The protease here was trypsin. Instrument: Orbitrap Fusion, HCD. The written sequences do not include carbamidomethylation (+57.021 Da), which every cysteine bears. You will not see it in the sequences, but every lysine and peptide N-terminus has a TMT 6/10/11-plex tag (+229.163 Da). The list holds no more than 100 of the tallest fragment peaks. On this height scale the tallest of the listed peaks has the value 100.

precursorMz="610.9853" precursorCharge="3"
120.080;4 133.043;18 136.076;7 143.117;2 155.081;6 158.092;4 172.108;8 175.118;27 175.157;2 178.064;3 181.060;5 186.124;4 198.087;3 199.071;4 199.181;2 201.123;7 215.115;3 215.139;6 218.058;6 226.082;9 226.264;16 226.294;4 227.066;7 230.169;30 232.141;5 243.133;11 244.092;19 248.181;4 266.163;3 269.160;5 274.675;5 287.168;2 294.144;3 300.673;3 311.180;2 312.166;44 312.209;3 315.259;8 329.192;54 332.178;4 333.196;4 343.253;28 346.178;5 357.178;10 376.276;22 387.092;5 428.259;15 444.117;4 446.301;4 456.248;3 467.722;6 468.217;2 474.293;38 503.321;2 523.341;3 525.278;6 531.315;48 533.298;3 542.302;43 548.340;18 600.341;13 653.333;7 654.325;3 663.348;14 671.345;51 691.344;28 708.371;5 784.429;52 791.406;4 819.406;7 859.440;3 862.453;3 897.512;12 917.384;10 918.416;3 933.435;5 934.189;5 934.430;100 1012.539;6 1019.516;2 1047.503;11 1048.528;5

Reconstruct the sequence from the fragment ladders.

The precursor at m/z 610.9853 with charge 3+ has a neutral mass of 1829.934 Da.

The y ions, taken from the C-terminus, build up from water plus a proton (19.018):
y1 175.118: +156.100 = R
y2 232.141: +57.023 = G
y3 329.192: +97.051 = P
y4 428.259: +99.067 = V
y5 542.302: +114.043 = N
y6 671.345: +129.043 = E
y7 784.429: +113.084 = L/I
y8 897.512: +113.083 = L/I
y9 1012.539: +115.027 = D
Intact peptide (MH+) less the final y ion: 818.40 = residues left unassigned

b series, read from the N-terminus, beginning at a proton (1.007):
b1 343.253: +342.246 = L/I with the terminal +229.16
b2 474.293: +131.040 = M
b3 531.315: +57.022 = G
b4 691.344: +160.029 = C(+57.02)
b5 819.406: +128.062 = Q
b6 934.430: +115.024 = D

The peptide LMGCQDILENVPGR is the match, with a theoretical mass of 1829.933 Da. These steps cannot tell L from I.

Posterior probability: 0.99
Fragment ions:
175.12  y1
232.14  y2
329.19  y3
428.26  y4
542.30  y5
671.35  y6
784.43  y7
897.51  y8
1012.54  y9
343.25  b1
474.29  b2
531.32  b3
691.34  b4
819.41  b5
934.43  b6
158.09  y1-NH3
215.12  y2-NH3
311.18  y3-H2O
312.17  y3-NH3
525.28  y5-NH3
653.33  y6-H2O
654.33  y6-NH3
315.26  a1
446.30  a2
503.32  a3
663.35  a4
791.41  a5
155.08  int PG
215.14  int LE-CO
218.06  int GC
243.13  int LE
244.09  int QD
357.18  int QDI
133.04  immonium C(cam)
230.17  cleaved tag